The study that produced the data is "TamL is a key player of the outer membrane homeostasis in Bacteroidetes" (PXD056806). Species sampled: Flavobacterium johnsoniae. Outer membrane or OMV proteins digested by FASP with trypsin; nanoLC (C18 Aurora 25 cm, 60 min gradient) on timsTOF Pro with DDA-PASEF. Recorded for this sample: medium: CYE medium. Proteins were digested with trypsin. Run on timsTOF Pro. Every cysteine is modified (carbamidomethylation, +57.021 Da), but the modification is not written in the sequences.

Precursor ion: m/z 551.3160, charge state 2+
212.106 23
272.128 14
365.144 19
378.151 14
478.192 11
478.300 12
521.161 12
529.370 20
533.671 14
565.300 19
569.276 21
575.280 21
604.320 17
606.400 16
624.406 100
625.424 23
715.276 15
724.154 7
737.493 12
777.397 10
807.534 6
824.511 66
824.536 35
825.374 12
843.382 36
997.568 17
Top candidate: NYSLPPVLAK
Confidence: high, 90%
PTMs: none
Elemental formula: C52H84N12O14
Theoretical neutral mass: 1100.6230 Da
Error: -5.0 ppm
Explained intensity: 29%
Bonds covered: 3 of 9
Residues whose order the peaks leave open: N1-S3, P6-K10
Fragment ions:
| m/z | ion |
|---|---|
| 624.406 | y6 |
| 575.280 | b5 |
| 365.144 | b3 |
| 478.300 | PPVLA internal |
| 737.493 | y7 |